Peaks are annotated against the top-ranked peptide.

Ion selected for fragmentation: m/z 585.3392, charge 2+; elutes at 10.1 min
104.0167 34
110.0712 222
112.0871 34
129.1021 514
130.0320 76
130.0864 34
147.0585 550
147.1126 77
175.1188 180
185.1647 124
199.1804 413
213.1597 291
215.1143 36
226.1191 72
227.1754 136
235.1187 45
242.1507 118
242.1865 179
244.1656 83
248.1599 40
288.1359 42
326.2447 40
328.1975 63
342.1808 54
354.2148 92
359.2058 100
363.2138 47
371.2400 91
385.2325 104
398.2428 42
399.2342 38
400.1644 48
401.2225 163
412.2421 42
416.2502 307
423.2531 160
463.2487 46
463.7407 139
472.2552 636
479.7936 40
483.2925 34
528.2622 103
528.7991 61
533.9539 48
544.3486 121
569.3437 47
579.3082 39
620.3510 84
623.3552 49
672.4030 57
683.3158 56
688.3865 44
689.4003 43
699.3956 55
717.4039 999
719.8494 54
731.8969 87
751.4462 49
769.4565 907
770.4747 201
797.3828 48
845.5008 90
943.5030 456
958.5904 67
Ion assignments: 147.11: y1, 248.16: y2, 416.25: y4, 544.35: y5, 672.40: y6, 769.46: y7, 385.23: y7++, 943.50: y8, 472.26: y8++, 528.80: y9++, 227.18: b2, 401.22: b3, 129.10: y1-H2O, 130.09: y1-NH3, 398.24: y4-H2O, 751.45: y7-H2O, 463.25: y8-H2O++, 463.74: y8-NH3++, 199.18: a2, 226.12: int PQ, 288.14: int IC[Propionamide], 354.21: int PQK, 400.16: int C[Propionamide]PQ, 528.26: int C[Propionamide]PQK, 623.36: int PQKPAT
ID: LIC[Propionamide]PQKPATK
Chance of being right: 90%
Modifications: propionamide on C3
Elemental formula: C52H92N14O14S
Calculated monoisotopic mass: 1168.6638 Da
Explained intensity: 50%
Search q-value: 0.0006
Neutral mass: 1168.664 Da
Residues the ladder does not order: P7-A8

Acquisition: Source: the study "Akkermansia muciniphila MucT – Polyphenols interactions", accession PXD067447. Taxonomy: Akkermansia muciniphila ATCC BAA-835. Sample details: strain: MucT (ATCC BAA-835); material: cells; medium: basal medium; treatment: vehicle control; time: 21 h. enzyme=trypsin. Spectra were acquired by HCD fragmentation; the instrument was Orbitrap Exploris 480.